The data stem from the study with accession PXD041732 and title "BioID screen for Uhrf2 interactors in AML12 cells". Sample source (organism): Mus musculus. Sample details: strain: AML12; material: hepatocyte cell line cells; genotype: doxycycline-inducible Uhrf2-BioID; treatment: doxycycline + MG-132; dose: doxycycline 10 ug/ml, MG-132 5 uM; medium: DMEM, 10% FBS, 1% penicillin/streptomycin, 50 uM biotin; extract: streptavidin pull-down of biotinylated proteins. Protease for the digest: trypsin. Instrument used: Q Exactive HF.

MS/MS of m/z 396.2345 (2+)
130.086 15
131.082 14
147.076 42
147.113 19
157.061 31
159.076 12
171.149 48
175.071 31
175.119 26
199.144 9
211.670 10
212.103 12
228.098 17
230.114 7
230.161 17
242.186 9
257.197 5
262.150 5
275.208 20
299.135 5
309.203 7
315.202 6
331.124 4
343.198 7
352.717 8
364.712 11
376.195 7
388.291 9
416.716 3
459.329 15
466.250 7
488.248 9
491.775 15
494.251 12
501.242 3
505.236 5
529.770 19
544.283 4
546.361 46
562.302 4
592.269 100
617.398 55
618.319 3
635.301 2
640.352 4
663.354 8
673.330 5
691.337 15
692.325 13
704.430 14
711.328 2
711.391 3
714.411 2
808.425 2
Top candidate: SSASALKK
How sure: secure
Other possibilities: none
PTMs: none; Calculated monoisotopic mass: 790.4549 Da; Precursor error: -0.5 ppm; Matched intensity: 51%; Bonds covered: 7 of 7
Labelled peaks: 130.086 (y1-NH3) | 131.082 (SA-CO internal) | 147.076 (a2) | 147.113 (y1) | 157.061 (b2-H2O) | 159.076 (SA internal) | 175.071 (b2) | 212.103 (ASA-H2O internal) | 228.098 (b3-H2O) | 230.114 (ASA internal) | 242.186 (LK internal) | 257.197 (y2-H2O) | 275.208 (y2) | 309.203 (y6^2+) | 343.198 (ASAL internal) | 352.717 (y7^2+) | 388.291 (y3) | 459.329 (y4) | 546.361 (y5) | 617.398 (y6) | 704.430 (y7)
Looks chimeric with: VVSENSR/2 at m/z 395.71, with 175.119 (y1) | 199.144 (b2) | 262.150 (y2) | 376.195 (y3) | 505.236 (y4) | 592.269 (y5) | 691.337 (y6)